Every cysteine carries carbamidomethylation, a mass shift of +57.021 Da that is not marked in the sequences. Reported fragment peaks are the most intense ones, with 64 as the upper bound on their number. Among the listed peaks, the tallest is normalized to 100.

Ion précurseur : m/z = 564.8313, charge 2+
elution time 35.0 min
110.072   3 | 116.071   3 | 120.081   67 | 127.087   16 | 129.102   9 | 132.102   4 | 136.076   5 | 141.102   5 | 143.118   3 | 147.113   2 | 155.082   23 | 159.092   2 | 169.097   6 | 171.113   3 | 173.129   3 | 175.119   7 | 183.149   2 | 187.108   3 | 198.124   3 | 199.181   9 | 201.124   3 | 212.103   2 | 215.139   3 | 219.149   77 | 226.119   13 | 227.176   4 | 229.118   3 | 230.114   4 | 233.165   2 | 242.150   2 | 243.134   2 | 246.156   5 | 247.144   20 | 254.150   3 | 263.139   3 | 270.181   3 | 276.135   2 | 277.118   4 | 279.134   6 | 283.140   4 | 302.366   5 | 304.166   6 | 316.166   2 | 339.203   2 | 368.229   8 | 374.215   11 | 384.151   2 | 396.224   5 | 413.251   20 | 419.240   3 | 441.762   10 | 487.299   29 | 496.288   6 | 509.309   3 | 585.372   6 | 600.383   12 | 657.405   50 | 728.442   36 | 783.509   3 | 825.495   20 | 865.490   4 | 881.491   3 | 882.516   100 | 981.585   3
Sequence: FVGPAGLLQAR (99%)
Modified residues: none; Elemental formula: C52H85N15O13; Monoisotopic mass: 1127.6451 Da; Error: +2.6 ppm; Explained intensity: 82%; Bond coverage: 10 of 10; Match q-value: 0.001; Measured neutral mass: 1127.648 Da; Residues the ladder does not order: none
Explained peaks:
y1 175.12
y2 246.16
y3 374.22
y4 487.30
y5 600.38
y6 657.41
y7 728.44
y8 825.50
y8++ 413.25
y9 882.52
y9++ 441.76
y10 981.59
b2 247.14
b3 304.17
b9-H2O 865.49
a2 219.15
internal GP-CO 127.09
internal PA-CO 141.10
internal GL-CO 143.12
internal GP 155.08
internal PA 169.10
internal GL 171.11
internal LL-CO 199.18
internal GPA 226.12
internal LL 227.18
internal LQ 242.15
internal VGP 254.15
internal GPAG 283.14
internal PAGL 339.20
Imm-F 120.08

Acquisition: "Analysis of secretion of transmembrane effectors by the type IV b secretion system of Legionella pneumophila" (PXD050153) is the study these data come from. Species: Legionella pneumophila. The sample was digested using trypsin. The mass spectrometer used was Q Exactive, with HCD as the fragmentation method.